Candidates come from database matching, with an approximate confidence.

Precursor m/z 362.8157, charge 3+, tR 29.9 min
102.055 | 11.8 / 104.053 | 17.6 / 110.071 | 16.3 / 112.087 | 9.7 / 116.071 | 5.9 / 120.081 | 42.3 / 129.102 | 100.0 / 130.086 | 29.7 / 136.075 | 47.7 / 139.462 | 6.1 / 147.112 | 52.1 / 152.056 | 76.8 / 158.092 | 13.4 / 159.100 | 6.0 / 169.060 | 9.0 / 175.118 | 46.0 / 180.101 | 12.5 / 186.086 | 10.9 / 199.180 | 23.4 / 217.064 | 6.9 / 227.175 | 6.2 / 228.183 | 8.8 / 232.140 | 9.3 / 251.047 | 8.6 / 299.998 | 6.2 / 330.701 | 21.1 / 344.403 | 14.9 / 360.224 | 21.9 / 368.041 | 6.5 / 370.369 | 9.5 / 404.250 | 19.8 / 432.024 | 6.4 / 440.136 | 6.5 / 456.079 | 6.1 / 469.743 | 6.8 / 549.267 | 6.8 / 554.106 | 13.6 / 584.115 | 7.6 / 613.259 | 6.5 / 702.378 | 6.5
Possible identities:
* GQESEVTGVK with an iron(III) ion in place of three protons (+52.911 Da); the site is not settled - probable
Protein match: Elongation factor G (fusA, P0A6N0)
Precursor neutral mass: 1085.425 Da
Fragment assignments: [(102.055, "immonium E"), (129.102, "y1-18"), (130.086, "y1-17"), (147.112, "y1"), (158.092, "a2"), (169.060, "b2-17"), (186.086, "b2"), (368.041, "b3"), (404.250, "y4"), (584.115, "b5")]

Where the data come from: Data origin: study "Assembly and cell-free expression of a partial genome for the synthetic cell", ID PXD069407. The sample: material: cell-free expression reaction (PURE system); time: 16 h at 37 °C; extract: tryptic digest. The digesting enzyme was trypsin. Mass spectrometer: Q Exactive.